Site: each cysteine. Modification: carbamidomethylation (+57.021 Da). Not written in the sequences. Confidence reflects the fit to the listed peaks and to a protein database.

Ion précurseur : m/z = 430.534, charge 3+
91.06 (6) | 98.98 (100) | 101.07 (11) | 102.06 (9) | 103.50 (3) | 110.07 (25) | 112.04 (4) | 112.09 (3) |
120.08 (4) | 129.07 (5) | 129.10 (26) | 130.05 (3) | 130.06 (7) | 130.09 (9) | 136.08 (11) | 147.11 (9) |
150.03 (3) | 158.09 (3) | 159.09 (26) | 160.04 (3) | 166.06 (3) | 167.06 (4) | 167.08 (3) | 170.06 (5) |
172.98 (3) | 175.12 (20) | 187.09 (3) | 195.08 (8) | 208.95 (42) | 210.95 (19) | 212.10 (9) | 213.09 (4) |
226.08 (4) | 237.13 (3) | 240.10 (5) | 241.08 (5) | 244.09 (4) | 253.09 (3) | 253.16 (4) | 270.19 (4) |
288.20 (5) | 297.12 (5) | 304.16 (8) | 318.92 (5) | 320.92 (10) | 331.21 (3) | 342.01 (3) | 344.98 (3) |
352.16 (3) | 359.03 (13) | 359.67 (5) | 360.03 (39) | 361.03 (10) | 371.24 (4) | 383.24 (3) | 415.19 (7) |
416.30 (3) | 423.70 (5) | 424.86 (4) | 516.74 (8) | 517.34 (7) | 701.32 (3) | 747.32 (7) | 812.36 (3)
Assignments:
- 159.09: imm. W
- 175.12: y1
- 101.07: a1
- 102.06: imm. E
- 516.74: y7++
- 304.16: y2
- 415.19: y3-H2O
- 423.70: y6++
- 240.10: b2-H2O
- 241.08: b2-NH3
- 359.67: y5++
- 158.09: y1-NH3
- 112.09: imm. R-NH3
- 701.32: y5-NH3
Match: QEWQEREER, firm
Molecular formula: C53H80N18O20
Intensity explained: 20%
Bond coverage: 5 of 8
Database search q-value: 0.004
Protein match: Trichohyalin (TCHH, Q07283)
Position in protein: 178-186
Protein's organism: Homo sapiens

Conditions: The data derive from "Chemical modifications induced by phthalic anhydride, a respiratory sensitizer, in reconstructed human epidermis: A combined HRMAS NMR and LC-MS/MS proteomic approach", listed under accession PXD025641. The sample originates from Homo sapiens. Sample details: material: reconstructed human epidermis; treatment: phthalic anhydride (13C). Peptides were produced with trypsin as the protease. Instrument used: Q Exactive HF.